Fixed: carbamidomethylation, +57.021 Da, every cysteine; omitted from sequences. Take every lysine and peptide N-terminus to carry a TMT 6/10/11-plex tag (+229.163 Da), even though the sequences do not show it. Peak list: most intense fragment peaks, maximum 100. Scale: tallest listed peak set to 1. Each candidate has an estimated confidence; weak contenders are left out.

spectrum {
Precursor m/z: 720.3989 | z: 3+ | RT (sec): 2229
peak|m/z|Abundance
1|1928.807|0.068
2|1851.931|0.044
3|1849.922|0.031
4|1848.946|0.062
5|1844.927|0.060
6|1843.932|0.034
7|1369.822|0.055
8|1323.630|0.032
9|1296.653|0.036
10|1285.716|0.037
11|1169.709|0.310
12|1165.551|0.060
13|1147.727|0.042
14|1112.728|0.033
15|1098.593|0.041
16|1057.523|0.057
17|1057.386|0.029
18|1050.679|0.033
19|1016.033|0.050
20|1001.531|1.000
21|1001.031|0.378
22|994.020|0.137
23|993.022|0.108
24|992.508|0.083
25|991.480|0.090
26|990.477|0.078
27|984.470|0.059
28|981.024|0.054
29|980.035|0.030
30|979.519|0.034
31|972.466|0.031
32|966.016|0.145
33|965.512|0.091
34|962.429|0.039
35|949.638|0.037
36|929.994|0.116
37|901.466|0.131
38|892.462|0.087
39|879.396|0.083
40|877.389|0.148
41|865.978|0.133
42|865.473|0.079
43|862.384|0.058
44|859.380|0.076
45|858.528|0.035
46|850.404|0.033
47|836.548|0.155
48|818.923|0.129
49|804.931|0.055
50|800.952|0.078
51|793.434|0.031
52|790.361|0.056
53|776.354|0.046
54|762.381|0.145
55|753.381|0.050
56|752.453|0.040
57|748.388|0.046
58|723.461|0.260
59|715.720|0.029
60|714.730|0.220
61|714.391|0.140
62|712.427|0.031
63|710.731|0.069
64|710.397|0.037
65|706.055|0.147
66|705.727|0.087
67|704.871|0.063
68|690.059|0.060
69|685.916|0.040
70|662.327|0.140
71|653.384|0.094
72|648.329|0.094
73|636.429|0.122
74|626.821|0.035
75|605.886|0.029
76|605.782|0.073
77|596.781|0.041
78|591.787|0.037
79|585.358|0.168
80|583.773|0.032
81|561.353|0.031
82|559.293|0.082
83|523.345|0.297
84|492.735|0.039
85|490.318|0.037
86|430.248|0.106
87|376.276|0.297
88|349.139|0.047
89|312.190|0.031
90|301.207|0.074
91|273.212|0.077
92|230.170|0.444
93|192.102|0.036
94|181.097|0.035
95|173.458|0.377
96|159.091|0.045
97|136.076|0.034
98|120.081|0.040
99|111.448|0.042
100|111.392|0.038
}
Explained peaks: -
Top hit: unassigned

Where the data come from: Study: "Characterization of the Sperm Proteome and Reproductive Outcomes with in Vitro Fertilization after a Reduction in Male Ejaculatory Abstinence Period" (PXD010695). This sample is of Homo sapiens origin. The sample: material: sperm from semen; clinical group: normal. Digestion: trypsin. Precursors were fragmented using HCD; instrument: Orbitrap Fusion.